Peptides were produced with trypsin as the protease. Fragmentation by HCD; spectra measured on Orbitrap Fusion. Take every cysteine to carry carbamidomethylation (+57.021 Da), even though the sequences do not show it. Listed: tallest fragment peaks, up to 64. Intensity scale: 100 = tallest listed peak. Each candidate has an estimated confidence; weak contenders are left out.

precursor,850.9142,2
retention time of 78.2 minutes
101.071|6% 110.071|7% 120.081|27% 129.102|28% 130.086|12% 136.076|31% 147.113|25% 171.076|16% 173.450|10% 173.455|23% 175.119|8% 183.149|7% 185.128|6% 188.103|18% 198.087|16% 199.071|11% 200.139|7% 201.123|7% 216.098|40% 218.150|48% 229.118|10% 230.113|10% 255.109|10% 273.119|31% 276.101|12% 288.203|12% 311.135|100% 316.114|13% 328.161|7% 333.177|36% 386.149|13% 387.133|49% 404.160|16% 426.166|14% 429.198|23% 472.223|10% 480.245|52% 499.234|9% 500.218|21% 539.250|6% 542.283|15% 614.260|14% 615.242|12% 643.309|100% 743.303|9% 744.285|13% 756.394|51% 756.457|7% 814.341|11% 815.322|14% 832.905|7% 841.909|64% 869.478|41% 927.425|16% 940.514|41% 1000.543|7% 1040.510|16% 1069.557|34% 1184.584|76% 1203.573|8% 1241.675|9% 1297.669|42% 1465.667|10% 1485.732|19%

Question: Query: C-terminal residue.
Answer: K, lysine.

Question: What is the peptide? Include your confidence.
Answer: QSGMLDEALIYFDAK
Reliability: confident
Other contenders: nothing close

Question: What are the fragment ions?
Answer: y5 at 643.309; y10 at 1184.584; parent-H2O(2+) at 841.909; y4 at 480.245; y6 at 756.394; b4-NH3 at 387.133; y2 at 218.150; y11 at 1297.669; y7 at 869.478; y8 at 940.514; b2 at 216.098; y3 at 333.177; y9 at 1069.557; b3 at 273.119; imm Y at 136.076; y1-H2O at 129.102; imm F at 120.081; y1 at 147.113; LDEA internal at 429.198; b5-NH3 at 500.218; y13 at 1485.732; a2 at 188.103; b2-H2O at 198.087; b9-H2O at 927.425; b4 at 404.160; b10-H2O at 1040.510; b6-H2O at 614.260; YFD internal at 426.166; b8-NH3 at 815.322; DEA internal at 316.114; b4-H2O at 386.149; b7-NH3 at 744.285; SGM internal at 276.101; b6-NH3 at 615.242; y1-NH3 at 130.086; b8-H2O at 814.341; b2-NH3 at 199.071; LD internal at 229.118; b3-H2O at 255.109; b13-H2O at 1465.667; b5-H2O at 499.234; b7-H2O at 743.303; b11-H2O at 1203.573; y2-H2O at 200.139; y2-NH3 at 201.123; a1 at 101.071; AL internal at 185.128; IYFD internal at 539.250